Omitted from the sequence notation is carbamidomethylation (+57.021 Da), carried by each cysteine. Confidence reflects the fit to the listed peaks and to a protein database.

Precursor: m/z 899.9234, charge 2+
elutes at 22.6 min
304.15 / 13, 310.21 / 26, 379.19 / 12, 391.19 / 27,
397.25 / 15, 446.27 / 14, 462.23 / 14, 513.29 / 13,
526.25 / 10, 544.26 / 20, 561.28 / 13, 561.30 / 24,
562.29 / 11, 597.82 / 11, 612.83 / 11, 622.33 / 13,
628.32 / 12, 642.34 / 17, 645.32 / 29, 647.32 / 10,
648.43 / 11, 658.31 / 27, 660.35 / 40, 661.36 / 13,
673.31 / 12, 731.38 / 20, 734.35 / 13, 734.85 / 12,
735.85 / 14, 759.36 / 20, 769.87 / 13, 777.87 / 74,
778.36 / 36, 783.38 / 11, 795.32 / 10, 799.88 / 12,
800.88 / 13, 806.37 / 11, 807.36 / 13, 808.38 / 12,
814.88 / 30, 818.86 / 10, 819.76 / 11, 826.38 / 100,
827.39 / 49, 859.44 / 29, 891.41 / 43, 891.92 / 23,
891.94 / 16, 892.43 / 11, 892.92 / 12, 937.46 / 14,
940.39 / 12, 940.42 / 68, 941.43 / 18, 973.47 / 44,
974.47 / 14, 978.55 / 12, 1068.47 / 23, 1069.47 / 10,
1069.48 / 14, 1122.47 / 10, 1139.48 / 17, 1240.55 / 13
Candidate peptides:
- VAFQDVAQNPANM[+15.9949]SKY	0.99
Explained intensity: 54%; Bonds covered: 10 of 15; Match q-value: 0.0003; Neutral mass: 1797.832 Da; Cleavage: one end was not made by the enzyme
Labelled peaks:
310.21  y(2)
379.19  y(3)-H2O
397.25  y(3)
446.27  b(4)
526.25  y(4)-H2O
544.26  y(4) or b(5)-NH3
561.30  b(5)
562.29  b(5) M+1
642.34  b(6)-H2O
658.31  y(5)
660.35  b(6)
661.36  b(6) M+1
731.38  b(7)
814.88  y(14) 2+
826.38  y(7)
827.39  y(7) M+1
859.44  b(8)
891.41  precursor-H2O 2+
940.42  y(8)
941.43  y(8) M+1
973.47  b(9)
974.47  b(9) M+1
1068.47  y(9)
1069.47  y(9) M+1
1122.47  y(10)-NH3
1139.48  y(10)

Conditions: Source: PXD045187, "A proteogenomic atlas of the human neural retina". Organism of origin: Homo sapiens. Conditions of this sample: material: neural retina; clinical group: healthy (no visual impairment). The digesting enzyme was chymotrypsin. The instrument was timsTOF Pro 2. MS2 resolution: low (0.5 m/z tolerance).